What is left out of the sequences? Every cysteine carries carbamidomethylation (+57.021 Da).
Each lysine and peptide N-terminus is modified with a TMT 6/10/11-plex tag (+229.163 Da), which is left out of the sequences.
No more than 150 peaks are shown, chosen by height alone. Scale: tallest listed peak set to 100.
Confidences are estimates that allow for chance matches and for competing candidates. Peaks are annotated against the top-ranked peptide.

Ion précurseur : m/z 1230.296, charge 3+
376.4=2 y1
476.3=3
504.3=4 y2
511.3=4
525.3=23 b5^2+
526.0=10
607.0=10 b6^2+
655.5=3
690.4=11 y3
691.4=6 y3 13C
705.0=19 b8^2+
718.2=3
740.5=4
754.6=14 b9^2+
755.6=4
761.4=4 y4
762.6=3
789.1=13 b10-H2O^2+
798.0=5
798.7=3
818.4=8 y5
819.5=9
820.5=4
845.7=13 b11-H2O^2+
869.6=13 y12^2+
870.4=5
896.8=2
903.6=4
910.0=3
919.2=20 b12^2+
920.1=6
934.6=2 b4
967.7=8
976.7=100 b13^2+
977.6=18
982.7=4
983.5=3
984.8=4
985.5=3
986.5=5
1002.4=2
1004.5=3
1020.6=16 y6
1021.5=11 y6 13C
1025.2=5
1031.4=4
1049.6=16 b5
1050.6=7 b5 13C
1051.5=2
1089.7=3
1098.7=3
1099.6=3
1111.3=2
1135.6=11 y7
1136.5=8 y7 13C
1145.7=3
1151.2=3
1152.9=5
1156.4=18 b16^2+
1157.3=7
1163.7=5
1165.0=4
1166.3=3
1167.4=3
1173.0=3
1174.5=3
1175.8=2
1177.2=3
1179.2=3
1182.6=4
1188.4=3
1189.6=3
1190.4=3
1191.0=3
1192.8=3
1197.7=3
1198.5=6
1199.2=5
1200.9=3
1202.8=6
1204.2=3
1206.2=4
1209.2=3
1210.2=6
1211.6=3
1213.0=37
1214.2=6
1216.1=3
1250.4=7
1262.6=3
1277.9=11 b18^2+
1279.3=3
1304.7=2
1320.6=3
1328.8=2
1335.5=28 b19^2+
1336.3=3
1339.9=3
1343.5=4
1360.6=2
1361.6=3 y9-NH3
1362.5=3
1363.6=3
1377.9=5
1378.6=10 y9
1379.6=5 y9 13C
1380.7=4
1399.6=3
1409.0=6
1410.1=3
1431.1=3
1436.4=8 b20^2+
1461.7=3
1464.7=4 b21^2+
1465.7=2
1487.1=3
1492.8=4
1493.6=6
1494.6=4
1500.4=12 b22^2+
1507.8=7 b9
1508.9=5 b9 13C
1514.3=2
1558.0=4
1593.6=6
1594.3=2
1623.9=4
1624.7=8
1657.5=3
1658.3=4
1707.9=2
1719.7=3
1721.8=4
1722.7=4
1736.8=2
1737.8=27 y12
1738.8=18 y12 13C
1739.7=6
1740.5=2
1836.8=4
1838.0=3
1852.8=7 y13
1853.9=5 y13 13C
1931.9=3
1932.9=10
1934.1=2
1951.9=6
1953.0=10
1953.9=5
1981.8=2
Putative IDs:
1) SFIKDYPVVSIEDPFDQDDW[Oxidation]GAWQK (prob. 0.90)
Modified residues: oxidation on W20; Formula: C163[13C]12H253N34[15N]3O50; Calculated mass: 3687.8706 Da; Matched intensity: 50%; Protein: Alpha-enolase (ENO1, P06733); Taxon: Homo sapiens; Measured neutral mass: 3687.866 Da

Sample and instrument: The material is from Homo sapiens. Sample conditions: fraction: 17. Digestion protease: trypsin. The spectra come from Orbitrap Fusion Lumos, and fragmentation was by CID. MS2 resolution: low (0.5 m/z tolerance).